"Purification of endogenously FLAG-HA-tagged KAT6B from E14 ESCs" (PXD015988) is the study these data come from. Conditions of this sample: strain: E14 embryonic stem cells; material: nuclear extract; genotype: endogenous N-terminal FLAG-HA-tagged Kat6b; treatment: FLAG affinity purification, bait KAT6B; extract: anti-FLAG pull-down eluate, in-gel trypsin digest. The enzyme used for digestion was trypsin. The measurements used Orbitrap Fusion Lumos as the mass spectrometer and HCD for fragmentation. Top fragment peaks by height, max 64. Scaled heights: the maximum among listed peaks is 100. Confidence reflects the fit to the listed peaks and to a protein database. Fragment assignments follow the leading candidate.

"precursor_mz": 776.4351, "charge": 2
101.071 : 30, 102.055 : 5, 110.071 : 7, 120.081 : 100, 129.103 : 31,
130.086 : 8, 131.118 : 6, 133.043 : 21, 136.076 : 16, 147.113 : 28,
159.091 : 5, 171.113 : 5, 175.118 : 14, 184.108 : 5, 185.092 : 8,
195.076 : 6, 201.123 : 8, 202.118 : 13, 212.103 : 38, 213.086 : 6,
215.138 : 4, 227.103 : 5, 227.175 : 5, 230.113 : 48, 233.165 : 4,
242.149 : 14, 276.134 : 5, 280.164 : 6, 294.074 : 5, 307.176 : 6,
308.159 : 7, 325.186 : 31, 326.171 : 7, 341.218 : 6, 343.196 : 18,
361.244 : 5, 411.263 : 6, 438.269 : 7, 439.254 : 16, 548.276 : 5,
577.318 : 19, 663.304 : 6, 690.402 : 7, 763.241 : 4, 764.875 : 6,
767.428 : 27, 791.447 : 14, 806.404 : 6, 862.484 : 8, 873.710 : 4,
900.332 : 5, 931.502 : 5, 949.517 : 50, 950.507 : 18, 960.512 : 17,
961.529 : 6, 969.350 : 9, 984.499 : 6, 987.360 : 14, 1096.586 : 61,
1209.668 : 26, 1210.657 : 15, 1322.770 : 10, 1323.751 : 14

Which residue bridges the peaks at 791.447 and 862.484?
The gap equals 71.037 and corresponds to alanine (A), which has a residue mass of 71.037.

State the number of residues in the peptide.
14 amino acid residues.

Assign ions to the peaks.
y1 +K	147.113
y3 +TL	361.244
y5 +TD	577.318
y6 +L	690.402
y7 +T	791.447
y8 +A	862.484
y9 +S	949.517
y10 +F	1096.586
y11 +L	1209.668
b2 +QT	230.113
b3 +L	343.196
y1-H2O	129.103
y1-NH3	130.086
y9-H2O	931.502
b2-H2O	212.103
b2-NH3	213.086
b3-H2O	325.186
b3-NH3	326.171
b4-H2O	438.269
b4-NH3	439.254
a1	101.071
a2	202.118
precursor-H2O++	767.428
int(TL)	215.138
int(LL)	227.175
immonium F	120.081

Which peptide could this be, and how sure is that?
QTLLFSATLTDTLK
Reliability: confident
Alternative assignments: nothing close

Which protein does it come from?
Probable ATP-dependent RNA helicase DDX49 (Ddx49, Q4FZF3), residues 181 to 194.

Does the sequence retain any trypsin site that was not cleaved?
There are none.

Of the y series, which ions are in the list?
y1, y3, y5, y6, y7, y8, y9, y10 and y11.